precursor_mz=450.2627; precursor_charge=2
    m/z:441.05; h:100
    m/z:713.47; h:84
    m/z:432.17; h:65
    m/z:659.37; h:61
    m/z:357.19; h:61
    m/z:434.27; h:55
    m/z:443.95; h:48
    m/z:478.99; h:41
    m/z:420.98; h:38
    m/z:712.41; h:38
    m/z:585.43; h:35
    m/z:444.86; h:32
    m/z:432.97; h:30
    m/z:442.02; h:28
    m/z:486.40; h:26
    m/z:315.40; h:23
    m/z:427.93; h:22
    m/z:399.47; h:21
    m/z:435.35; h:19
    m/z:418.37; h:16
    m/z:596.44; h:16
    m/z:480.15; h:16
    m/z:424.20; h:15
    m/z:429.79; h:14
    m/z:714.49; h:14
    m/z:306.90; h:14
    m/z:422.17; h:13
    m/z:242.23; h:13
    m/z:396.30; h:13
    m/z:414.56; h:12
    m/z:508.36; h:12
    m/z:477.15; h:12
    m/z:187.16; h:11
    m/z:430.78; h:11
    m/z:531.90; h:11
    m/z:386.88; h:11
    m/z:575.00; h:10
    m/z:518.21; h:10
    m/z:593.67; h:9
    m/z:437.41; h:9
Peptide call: SVQVSTLR[+10.0083], 95%
Modifications: a heavy SILAC label on R8; Molecular formula: C31[13C]6H68N8[15N]4O13; Theoretical neutral mass: 898.5111 Da; Matched intensity: 36%; Bonds covered: 4 of 7; Source protein: Actin-related protein 2/3 complex subunit 1A (Arpc1a, Q9R0Q6); Protein positions: 236-243; Protein's organism: Mus musculus
Fragment assignments: 399.47 -> y_3, 486.40 -> y_4, 585.43 -> y_5, 713.47 -> y_6, 357.19 -> y_6++, 187.16 -> b_2, 315.40 -> b_3, 396.30 -> b_4-H2O, 441.05 -> p-H2O++, 714.49 -> y_6 M+1

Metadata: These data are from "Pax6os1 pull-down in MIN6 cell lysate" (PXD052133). The sample was prepared from Mus musculus. Digestion of the proteins employed trypsin. Instrument: Orbitrap Fusion (fragmentation by CID). Fragment m/z values are accurate only to about 0.5.